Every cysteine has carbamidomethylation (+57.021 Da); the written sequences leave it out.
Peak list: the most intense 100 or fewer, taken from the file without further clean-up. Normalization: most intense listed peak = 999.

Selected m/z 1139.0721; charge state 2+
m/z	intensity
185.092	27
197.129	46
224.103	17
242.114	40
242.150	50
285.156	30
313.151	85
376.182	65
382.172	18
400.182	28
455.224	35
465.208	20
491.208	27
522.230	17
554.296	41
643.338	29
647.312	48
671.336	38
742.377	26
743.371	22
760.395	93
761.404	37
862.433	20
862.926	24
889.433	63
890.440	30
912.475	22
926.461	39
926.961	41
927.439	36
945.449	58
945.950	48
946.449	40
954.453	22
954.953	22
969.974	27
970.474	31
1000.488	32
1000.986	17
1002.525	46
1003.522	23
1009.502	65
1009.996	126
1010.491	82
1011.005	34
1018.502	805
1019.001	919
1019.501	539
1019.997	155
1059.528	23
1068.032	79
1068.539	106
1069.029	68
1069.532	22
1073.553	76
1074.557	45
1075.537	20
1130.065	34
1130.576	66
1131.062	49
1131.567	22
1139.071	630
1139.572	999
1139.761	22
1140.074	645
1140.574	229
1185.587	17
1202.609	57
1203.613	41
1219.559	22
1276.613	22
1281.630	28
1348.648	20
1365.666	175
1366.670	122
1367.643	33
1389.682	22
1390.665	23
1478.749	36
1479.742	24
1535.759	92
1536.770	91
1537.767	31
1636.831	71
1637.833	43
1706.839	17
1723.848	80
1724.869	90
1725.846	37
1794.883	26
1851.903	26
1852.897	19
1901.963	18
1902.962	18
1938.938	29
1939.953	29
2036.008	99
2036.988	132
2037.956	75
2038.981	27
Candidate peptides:
- AAVPSGASTGIYEALELRDNDK (high, 99%)
Modifications: none
Molecular formula: C97H157N27O36
Theoretical neutral mass: 2276.1285 Da
Error: +0.5 ppm
Measured neutral mass: 2276.130 Da
Order taken from the database: N20-K22
Peak assignments: PS internal at 185.092 | VP internal at 197.129 | PSG-H2O internal at 224.103 | PSG internal at 242.114 | b3 at 242.150 | PSGA internal at 313.151 | y3 at 376.182 | PSGAS internal at 400.182 | y4 at 491.208 | b7 at 554.296 | y5 at 647.312 | b9 at 742.377 | y6 at 760.395 | y6 M+1 at 761.404 | y15++ at 862.433 | y7 at 889.433 | y7 M+1 at 890.440 | b11 at 912.475 | y17++ at 926.461 | y17++ M+1 at 926.961 | y18++ at 969.974 | y18++ M+1 at 970.474 | y8 at 1002.525 | y8 M+1 at 1003.522 | y19-H2O++ at 1009.502 | y19-NH3++ at 1009.996 | y19-NH3++ M+1 at 1010.491 | y19++ at 1018.502 | y19++ M+1 at 1019.001 | y19++ M+2 at 1019.501 | y19++ M+3 at 1019.997 | y20-NH3++ at 1059.528 | y20++ at 1068.032 | y20++ M+1 at 1068.539 | y9 at 1073.553 | y9 M+1 at 1074.557 | b12 at 1075.537 | p-H2O++ at 1130.065 | p-NH3++ at 1130.576 | p++ at 1139.071 | p++ M+1 at 1139.572 | p++ M+2 at 1140.074 | p++ M+3 at 1140.574 | y10-NH3 at 1185.587 | y10 at 1202.609 | y10 M+1 at 1203.613 | y11-NH3 at 1348.648 | y11 at 1365.666 | y11 M+1 at 1366.670 | y12 at 1478.749 | y12 M+1 at 1479.742 | y13 at 1535.759 | y13 M+1 at 1536.770 | y13 M+2 at 1537.767 | y14 at 1636.831 | y14 M+1 at 1637.833 | y15-NH3 at 1706.839 | y15 at 1723.848 | y16 at 1794.883 | y17 at 1851.903 | y17 M+1 at 1852.897 | b19 at 1901.963 | b19 M+1 at 1902.962 | y18 at 1938.938 | y18 M+1 at 1939.953 | y19 at 2036.008

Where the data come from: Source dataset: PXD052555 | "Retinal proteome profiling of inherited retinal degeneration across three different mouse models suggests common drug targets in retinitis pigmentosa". Source species: Mus musculus. The sample: material: retina; genotype: wild type; health: healthy; time: postnatal day 38; setting: dark rearing to postnatal day 28, then cyclic light rearing for 9 days; sex: female. The protein sample was treated with trypsin for digestion. Mass spectrometer: Q Exactive. Fragmentation method: HCD.